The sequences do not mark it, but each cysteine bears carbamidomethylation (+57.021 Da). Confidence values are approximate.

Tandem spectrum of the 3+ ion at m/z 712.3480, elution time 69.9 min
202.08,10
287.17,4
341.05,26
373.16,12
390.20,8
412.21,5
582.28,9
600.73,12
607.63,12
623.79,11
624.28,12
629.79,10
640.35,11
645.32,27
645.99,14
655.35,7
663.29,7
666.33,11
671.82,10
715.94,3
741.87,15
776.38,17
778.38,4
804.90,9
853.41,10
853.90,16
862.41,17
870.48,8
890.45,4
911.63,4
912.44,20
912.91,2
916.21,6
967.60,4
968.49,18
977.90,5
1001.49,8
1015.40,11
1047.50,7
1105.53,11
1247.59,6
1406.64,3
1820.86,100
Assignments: 390.20: y4 | 776.38: y8 | 1105.53: y11 | 804.90: y15++ | 862.41: y16++ | 1820.86: y17 | 607.63: y17+++ | 645.32: y18+++ | 202.08: b2 | 412.21: b4 | 623.79: b11++ | 853.41: y16-H2O++ | 853.90: y16-NH3++ | 671.82: b12-NH3++ | 287.17: a3
Putative peptide: SNLPDEAFRDTIGTIDEGGK, probability 90%
Mods: none | Explained intensity: 51% | Order not fixed by the main ion series: S1-N2, E6-R9, D10-T11, G13-D16, E17-K20

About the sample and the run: The sample was obtained from Flavobacterium johnsoniae. Recorded for this sample: medium: CYE medium. Cleaved with trypsin. Tandem mass spectra were obtained on timsTOF Pro.